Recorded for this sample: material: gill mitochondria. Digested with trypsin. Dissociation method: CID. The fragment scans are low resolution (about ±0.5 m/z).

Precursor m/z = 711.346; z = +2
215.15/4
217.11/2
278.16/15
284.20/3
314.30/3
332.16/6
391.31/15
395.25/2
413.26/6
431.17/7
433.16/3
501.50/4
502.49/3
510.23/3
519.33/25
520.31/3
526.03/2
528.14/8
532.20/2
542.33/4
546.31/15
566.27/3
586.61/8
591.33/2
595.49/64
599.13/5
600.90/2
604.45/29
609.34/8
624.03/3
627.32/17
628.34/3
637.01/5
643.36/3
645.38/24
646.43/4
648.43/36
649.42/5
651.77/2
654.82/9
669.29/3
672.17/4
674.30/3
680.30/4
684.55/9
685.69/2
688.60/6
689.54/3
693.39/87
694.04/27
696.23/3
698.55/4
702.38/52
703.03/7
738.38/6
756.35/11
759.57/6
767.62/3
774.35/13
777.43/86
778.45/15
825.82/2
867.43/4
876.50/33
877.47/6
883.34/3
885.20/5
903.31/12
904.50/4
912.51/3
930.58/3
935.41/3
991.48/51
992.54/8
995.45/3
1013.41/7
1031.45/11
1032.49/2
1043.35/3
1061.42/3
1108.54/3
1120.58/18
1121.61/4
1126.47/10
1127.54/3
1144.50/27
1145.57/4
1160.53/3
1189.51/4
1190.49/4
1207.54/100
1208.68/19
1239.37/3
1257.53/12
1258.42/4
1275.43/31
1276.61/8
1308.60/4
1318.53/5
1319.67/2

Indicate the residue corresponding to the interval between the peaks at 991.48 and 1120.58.
The gap amounts to 129.10; the matching residue is glutamate (E) at residue mass 129.04.

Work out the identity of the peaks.
y2 (278.16), y3 (391.31), y4 (519.33), y5 (648.43), y6 (777.43), y7 (876.50), y8 (991.48), y9 (1120.58), y10 (1207.54), y10++ (604.45), y11 (1308.60), y11++ (654.82), b2 (215.15), b4 (431.17), b5 (546.31), b6 (645.38), b7 (774.35), b8 (903.31), b9 (1031.45), b10 (1144.50), b11 (1275.43), y10-H2O (1189.51), y10-H2O++ (595.49), b3-H2O (284.20), b4-H2O (413.26), b5-H2O (528.14), b6-H2O (627.32), b7-H2O (756.35), b9-H2O (1013.41), b10-H2O (1126.47), b11-H2O (1257.53), precursor-H2O++ (702.38), y4 isotope (520.31), b6-H2O isotope (628.34), b6 isotope (646.43), y5 isotope (649.42), y6 isotope (778.45), y7 isotope (877.47), b8 isotope (904.50), y8 isotope (992.54), b9 isotope (1032.49), y9 isotope (1121.61), b10 isotope (1145.57), y10 isotope (1208.68), b11-H2O isotope (1258.42), b11 isotope (1276.61)

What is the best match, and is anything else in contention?
LTSEDVEEQIMK (99%)

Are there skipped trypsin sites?
None were missed.

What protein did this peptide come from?
Small ribosomal subunit protein uS15 (A0A8W8N791), residues 83 to 94; it is shared, with other genes numbering 4.

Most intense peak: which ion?
Ion: y10. m/z: 1207.54. Corresponds to the last 10 residues (SEDVEEQIMK), charge 1+.